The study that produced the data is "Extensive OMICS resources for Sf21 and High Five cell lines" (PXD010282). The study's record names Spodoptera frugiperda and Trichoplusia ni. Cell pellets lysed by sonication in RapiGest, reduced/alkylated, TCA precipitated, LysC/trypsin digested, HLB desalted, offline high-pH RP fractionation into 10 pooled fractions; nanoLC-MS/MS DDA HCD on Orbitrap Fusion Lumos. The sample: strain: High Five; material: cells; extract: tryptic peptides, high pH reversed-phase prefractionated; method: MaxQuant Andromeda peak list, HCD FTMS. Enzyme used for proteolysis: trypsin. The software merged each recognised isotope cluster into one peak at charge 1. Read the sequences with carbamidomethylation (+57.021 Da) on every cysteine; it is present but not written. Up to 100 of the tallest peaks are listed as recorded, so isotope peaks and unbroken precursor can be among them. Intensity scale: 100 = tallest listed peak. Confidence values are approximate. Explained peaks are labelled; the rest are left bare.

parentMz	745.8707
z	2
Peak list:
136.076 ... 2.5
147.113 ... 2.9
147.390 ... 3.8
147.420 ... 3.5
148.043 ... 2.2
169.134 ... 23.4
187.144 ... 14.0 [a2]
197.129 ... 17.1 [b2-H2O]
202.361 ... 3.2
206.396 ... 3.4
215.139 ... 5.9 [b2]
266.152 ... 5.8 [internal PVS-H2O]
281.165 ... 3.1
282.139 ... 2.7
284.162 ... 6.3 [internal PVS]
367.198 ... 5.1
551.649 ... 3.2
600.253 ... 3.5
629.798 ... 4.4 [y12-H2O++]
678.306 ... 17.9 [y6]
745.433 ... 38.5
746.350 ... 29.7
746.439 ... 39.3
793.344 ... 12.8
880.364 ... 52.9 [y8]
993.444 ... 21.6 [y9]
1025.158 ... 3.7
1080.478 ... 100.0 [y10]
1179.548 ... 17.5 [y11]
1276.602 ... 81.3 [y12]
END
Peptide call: ITPVSISDGEESTR
Estimated confidence: firm
Other candidates: none close
Modified residues: none
Theoretical neutral mass: 1489.7260 Da
Share of listed intensity explained: 65%
Source protein: Uncharacterized protein LOC113501329 (LOC113501329, A0A7E5WBZ6)
Residues: 1228-1241
Taxon: Trichoplusia ni
Precursor neutral mass: 1489.727 Da